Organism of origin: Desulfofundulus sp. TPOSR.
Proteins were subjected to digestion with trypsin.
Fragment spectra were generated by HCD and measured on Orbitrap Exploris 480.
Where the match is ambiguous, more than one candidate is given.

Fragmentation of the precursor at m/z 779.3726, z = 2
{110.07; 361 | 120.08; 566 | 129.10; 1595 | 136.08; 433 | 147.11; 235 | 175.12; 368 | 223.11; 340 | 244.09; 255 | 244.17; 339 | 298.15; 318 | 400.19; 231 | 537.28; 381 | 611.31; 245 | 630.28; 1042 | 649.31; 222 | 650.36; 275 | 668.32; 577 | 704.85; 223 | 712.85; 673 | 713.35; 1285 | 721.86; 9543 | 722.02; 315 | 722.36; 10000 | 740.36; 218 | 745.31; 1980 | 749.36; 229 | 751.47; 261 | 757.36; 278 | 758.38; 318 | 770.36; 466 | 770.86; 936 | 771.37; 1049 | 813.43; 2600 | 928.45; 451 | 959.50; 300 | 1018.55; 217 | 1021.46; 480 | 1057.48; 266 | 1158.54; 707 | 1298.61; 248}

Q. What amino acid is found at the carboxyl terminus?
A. G = glycine.

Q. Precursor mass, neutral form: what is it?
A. Using (m/z − 1.00728) × 2, the mass is 1556.731 Da.

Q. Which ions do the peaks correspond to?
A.
223.11 → y2
537.28 → y5
650.36 → y6
813.43 → y7
928.45 → y8
1158.54 → y10
721.86 → y12++
244.09 → b2
400.19 → b3
630.28 → b5
745.31 → b6
1021.46 → b8
668.32 → b11++
649.31 → y11-NH3++
712.85 → y12-H2O++
713.35 → y12-NH3++
770.36 → precursor-H2O++
770.86 → precursor-NH3++
120.08 → F immonium
136.08 → Y immonium
722.36 → y12++ isotope
771.37 → precursor-NH3++ isotope

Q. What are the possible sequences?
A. {"DQRTEDYITGRFG": "99%"}

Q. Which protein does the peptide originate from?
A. Phosphate ABC transporter ATP-binding protein (GFC01_13030, A0A6N7IUD0, Desulfofundulus thermobenzoicus), residues 230 to 242 (shared; other genes: 1).

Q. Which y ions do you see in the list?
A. y2, y5, y6, y7, y8, y10 and y12.

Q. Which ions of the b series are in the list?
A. b2, b3, b5, b6, b8 and b11.